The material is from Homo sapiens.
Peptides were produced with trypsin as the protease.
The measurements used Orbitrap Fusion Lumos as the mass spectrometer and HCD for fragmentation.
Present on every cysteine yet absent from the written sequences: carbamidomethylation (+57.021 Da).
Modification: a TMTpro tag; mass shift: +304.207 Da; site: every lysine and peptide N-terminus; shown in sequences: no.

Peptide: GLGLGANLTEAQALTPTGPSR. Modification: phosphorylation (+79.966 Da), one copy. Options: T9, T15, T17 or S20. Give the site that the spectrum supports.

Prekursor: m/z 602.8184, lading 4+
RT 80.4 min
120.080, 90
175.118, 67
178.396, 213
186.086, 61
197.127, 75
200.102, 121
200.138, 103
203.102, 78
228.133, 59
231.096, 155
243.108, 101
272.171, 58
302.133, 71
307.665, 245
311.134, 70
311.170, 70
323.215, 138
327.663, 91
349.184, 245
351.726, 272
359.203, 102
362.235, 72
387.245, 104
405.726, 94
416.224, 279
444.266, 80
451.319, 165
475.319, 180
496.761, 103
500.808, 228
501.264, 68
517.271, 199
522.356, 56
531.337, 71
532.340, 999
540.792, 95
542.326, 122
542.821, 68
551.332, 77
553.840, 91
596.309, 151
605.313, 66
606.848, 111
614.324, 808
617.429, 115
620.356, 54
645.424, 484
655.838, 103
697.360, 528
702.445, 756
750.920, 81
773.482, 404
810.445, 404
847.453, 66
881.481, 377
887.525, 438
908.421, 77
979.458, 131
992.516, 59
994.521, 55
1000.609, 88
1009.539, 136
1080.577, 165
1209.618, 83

The peptide is GLGLGANLTEAQALT[Phospho]PTGPSR; the site is T15. The signal assigned to y6++ at 307.665, y5 at 517.271 and y6 at 614.324 is compatible with T15 and not with T17. y6++ at 307.665, y4 at 416.224 and y6 at 614.324 can be explained by T15 but not by S20. The ions y8 at 908.421 and y9 at 979.458 fit T15 and not T9.

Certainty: high
Identified fragments: y1 = 175.118, int(AN) = 186.086, y4-NH3++ = 200.102, int(NL-CO) = 200.138, int(TE-CO) = 203.102, int(NL) = 228.133, int(TE) = 231.096, int(GAN) = 243.108, int(TEA) = 302.133, y6++ = 307.665, y7-H3PO4++ = 349.184, y3 = 359.203, b1 = 362.235, y8-H3PO4++ = 405.726, y4 = 416.224, b2 = 475.319, y5 = 517.271, b3 = 532.340, y11-H3PO4++ = 540.792, y6-H2O = 596.309, y12-H3PO4++ = 605.313, y6 = 614.324, a4 = 617.429, b4 = 645.424, y13-H3PO4++ = 655.838, y7-H3PO4 = 697.360, b5 = 702.445, b6 = 773.482, y8-H3PO4 = 810.445, y9-H3PO4 = 881.481, b7 = 887.525, y8 = 908.421, y9 = 979.458, b8 = 1000.609, y10-H3PO4 = 1009.539, y11-H3PO4 = 1080.577, y12-H3PO4 = 1209.618